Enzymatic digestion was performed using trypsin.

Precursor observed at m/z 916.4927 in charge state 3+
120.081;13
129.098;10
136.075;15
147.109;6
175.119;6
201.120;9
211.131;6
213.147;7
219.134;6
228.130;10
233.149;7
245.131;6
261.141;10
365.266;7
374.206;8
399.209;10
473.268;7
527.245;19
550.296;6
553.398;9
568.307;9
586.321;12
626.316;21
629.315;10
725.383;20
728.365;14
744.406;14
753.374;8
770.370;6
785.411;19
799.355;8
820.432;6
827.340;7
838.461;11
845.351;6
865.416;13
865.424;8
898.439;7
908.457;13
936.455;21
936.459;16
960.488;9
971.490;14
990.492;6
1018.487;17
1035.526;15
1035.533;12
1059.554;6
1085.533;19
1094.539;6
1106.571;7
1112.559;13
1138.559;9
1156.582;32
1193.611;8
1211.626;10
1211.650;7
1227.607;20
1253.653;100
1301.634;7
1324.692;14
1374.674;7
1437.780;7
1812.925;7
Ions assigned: 219.134 -> y2; 1059.554 -> y10; 1253.653 -> y12; 1324.692 -> y13; 1437.780 -> y14; 586.321 -> b6; 1112.559 -> b11; 1211.626 -> b12; 568.307 -> b6-H2O; 753.374 -> b8-NH3; 1094.539 -> b11-H2O; 1193.611 -> b12-H2O; 527.245 -> int. PSNVE; 626.316 -> int. PSNVEV; 136.075 -> imm. Y
Peptide call: LNSASIPSNVEVVIAPPAAYLDHAVSL - 0.90
Mods: none
Elemental formula: C124H199N31O39
Calculated monoisotopic mass: 2746.4541 Da
Precursor mass error: +0.8 ppm
Share of listed intensity explained: 33%
Bonds covered: 8 of 26
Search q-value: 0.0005
Termini: one end was not made by the enzyme
Residues whose order the peaks leave open: L1-I6, P7-E11, A18-V25, S26-L27